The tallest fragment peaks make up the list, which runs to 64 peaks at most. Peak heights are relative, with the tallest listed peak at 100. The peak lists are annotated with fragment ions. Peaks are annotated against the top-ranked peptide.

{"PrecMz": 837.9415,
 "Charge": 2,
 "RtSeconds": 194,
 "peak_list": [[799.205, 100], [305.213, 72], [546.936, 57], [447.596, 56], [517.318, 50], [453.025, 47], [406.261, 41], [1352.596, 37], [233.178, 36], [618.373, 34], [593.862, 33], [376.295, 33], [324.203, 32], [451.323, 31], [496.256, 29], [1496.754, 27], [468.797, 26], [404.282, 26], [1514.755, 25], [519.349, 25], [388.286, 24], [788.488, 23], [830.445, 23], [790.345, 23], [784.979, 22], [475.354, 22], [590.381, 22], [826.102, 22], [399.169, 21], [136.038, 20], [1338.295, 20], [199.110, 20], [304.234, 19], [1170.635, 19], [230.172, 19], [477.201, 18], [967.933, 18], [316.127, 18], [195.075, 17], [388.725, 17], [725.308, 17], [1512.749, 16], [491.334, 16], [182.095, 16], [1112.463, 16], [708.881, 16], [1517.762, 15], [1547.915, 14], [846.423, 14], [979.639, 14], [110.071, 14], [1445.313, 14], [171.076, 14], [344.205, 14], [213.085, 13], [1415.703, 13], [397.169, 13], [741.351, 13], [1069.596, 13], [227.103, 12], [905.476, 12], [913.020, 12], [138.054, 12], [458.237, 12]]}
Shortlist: unknown
Precursor neutral mass: 1673.868 Da

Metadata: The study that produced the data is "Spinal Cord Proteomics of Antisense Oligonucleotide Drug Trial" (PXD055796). Organism: Homo sapiens. For digestion, trypsin was used. Precursors were fragmented using HCD; instrument: Orbitrap Astral.